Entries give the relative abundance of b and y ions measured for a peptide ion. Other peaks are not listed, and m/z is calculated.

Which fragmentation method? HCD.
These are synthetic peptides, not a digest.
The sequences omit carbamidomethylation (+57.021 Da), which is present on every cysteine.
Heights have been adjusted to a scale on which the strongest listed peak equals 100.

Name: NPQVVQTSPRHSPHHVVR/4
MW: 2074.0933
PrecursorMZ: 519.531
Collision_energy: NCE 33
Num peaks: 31
175.119 23 y1
212.103 11 b2
255.661 70 y4(2+)
274.187 9 y2
324.190 11 y5(2+)
340.162 19 b3
372.717 16 y6(2+)
373.256 33 y3
407.895 7 y10(3+)
416.233 6 y7(2+)
436.906 13 y11(3+)
439.230 6 b4
470.588 28 y12(3+)
484.762 4 y8(2+)
510.315 59 y4
513.275 69 y13(3+)
538.298 2 b5
546.297 95 y14(3+)
579.320 73 y15(3+)
611.339 34 y10(2+)
622.006 6 y16(3+)
647.374 11 y5
654.357 5 y17(3+)
654.855 26 y11(2+)
705.379 92 y12(2+)
744.426 11 y6
769.408 100 y13(2+)
818.943 59 y14(2+)
831.458 2 y7
868.477 14 y15(2+)
932.506 2 y16(2+)

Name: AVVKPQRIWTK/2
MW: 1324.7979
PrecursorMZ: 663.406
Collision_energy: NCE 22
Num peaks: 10
171.113 20 b2
248.160 14 y2
270.181 18 b3
398.276 8 b4
434.240 8 y3
464.772 9 y7(2+)
528.819 24 y8(2+)
578.353 33 y9(2+)
590.353 16 b10(2+)
928.536 100 y7

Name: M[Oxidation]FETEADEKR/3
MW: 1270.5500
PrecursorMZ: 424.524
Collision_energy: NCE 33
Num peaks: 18
152.111 7 y2(2+)
175.119 69 y1
216.632 51 y3(2+)
274.145 23 y4(2+)
295.111 15 b2
303.214 73 y2
309.664 49 y5(2+)
374.185 9 y6(2+)
424.154 15 b3
424.709 41 y7(2+)
432.257 78 y3
489.230 8 y8(2+)
525.201 5 b4
547.283 89 y4
562.765 4 y9(2+)
618.321 100 y5
747.363 31 y6
848.411 28 y7

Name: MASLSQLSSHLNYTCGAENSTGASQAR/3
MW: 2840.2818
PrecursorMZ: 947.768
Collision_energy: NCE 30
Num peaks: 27
175.119 25 y1
203.085 36 b2
246.156 8 y2
290.117 35 b3
403.201 6 b4
461.247 26 y4
532.284 8 y5
589.305 69 y6
635.316 5 b12(2+)
690.353 59 y7
777.385 66 y8
891.428 100 y9
968.932 9 y18(2+)
1012.448 7 y19(2+)
1020.470 74 y10
1055.964 19 y20(2+)
1091.508 23 y11
1148.529 59 y12
1155.583 7 b11
1176.535 8 y22(2+)
1220.051 29 y23(2+)
1269.626 22 b12
1308.560 40 y13
1320.109 7 y25(2+)
1409.607 27 y14
1432.689 16 b13
1686.714 8 y16

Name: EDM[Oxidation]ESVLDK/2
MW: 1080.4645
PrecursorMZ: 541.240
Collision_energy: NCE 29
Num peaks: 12
147.113 45 y1
245.077 8 b2
262.140 99 y2
375.224 100 y3
392.112 9 b3
419.205 24 y7(2+)
474.292 41 y4
476.718 8 y8(2+)
561.324 88 y5
690.367 69 y6
837.402 17 y7
952.429 6 y8

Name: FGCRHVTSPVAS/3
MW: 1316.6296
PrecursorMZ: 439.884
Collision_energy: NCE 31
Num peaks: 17
106.050 58 y1
177.087 34 y2
205.097 1 b2
329.648 6 b5(2+)
365.128 1 b3
379.182 14 b6(2+)
429.706 16 b7(2+)
473.222 100 b8(2+)
521.229 5 b4
521.748 48 b9(2+)
557.277 21 y10(2+)
571.282 13 b10(2+)
606.801 1 b11(2+)
658.288 14 b5
757.356 13 b6
858.404 6 b7
945.436 16 b8

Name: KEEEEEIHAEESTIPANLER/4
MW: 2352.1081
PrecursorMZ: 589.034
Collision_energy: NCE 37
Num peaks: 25
175.119 14 y1
258.145 3 b2
304.162 3 y2
350.193 46 y6(2+)
387.187 2 b3
417.246 5 y3
512.733 15 b8(2+)
516.230 2 b4
531.289 28 y4
548.251 10 b9(2+)
552.253 1 b14(3+)
602.326 38 y5
612.773 20 b10(2+)
645.273 2 b5
665.336 1 y12(2+)
677.294 28 b11(2+)
699.378 100 y6
720.810 6 b12(2+)
771.334 3 b13(2+)
774.315 4 b6
812.462 1 y7
887.399 11 b7
1024.458 8 b8
1095.495 3 b9
1224.538 1 b10

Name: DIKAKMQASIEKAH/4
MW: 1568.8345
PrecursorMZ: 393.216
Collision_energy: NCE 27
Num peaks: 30
156.077 100 y1
178.108 2 y3(2+)
227.114 31 y2
229.118 11 b2
242.629 3 y4(2+)
299.171 7 y5(2+)
338.839 4 y9(3+)
342.687 8 y6(2+)
344.197 4 b6(2+)
355.209 35 y3
357.213 4 b3
378.206 5 y7(2+)
381.538 4 y10(3+)
405.217 39 y11(3+)
405.885 7 b11(3+)
428.250 6 b4
442.235 69 y8(2+)
443.744 6 b8(2+)
447.915 79 y12(3+)
448.583 19 b12(3+)
484.251 47 y4
485.610 5 y13(3+)
487.260 15 b9(2+)
507.755 15 y9(2+)
571.803 11 y10(2+)
597.336 12 y5
607.322 20 y11(2+)
671.369 6 y12(2+)
684.367 12 y6
755.405 9 y7

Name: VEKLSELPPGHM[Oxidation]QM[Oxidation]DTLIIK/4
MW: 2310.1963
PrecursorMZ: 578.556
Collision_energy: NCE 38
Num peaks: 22
147.113 100 y1
187.144 7 y3(2+)
229.118 24 b2
260.197 100 y2
343.690 5 b6(2+)
357.213 14 b3
373.281 23 y3
400.232 6 b7(2+)
470.297 26 b4
472.572 5 y12(3+)
486.365 7 y4
488.250 4 b13(3+)
504.923 15 y13(3+)
557.329 11 b5
587.413 9 y5
659.828 6 y11(2+)
667.842 6 b12(2+)
686.372 60 b6
702.440 5 y6
708.355 45 y12(2+)
756.881 20 y13(2+)
799.456 20 b7

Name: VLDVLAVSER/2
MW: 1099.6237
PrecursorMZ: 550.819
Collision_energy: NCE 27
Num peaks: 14
175.119 12 y1
213.160 46 b2
328.187 56 b3
391.194 23 y3
427.255 23 b4
490.262 29 y4
501.285 3 y9(2+)
540.339 5 b5
561.299 88 y5
611.376 5 b6
674.383 72 y6
773.452 23 y7
888.479 100 y8
1001.563 12 y9

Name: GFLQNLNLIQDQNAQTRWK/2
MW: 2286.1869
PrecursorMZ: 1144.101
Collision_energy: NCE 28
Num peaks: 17
590.341 21 y4
673.367 17 b6
787.410 12 b7
900.494 27 b8
903.480 12 y7
921.484 38 y15(2+)
985.514 35 y16(2+)
1013.578 15 b9
1031.538 61 y8
1042.056 41 y17(2+)
1146.565 41 y9
1256.663 15 b11
1274.624 100 y10
1387.708 63 y11
1500.792 27 y12
1614.835 61 y13
1727.919 15 y14

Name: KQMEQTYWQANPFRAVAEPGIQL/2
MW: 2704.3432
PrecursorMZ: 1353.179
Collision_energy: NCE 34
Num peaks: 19
132.102 5 y1
257.161 26 b2
260.160 36 y2
373.245 6 y3
388.201 19 b3
517.244 15 b4
527.319 100 y5
645.302 9 b5
656.361 3 y6
746.350 11 b6
904.930 3 b14(2+)
909.413 11 b7
940.449 3 b15(2+)
1025.502 3 b17(2+)
1053.605 7 y10
1095.493 6 b8
1223.551 3 b9
1294.589 2 b10
1297.726 28 y12

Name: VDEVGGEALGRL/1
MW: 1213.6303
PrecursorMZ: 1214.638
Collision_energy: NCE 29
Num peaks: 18
215.103 1 b2
288.203 1 y2
344.145 3 b3
345.224 2 y3
443.214 1 b4
458.309 2 y4
529.346 20 y5
557.257 1 b6
658.388 1 y6
686.299 3 b7
715.410 2 y7
757.336 6 b8
772.431 3 y8
870.420 4 b9
871.500 24 y9
1000.542 100 y10
1083.543 11 b11
1115.569 1 y11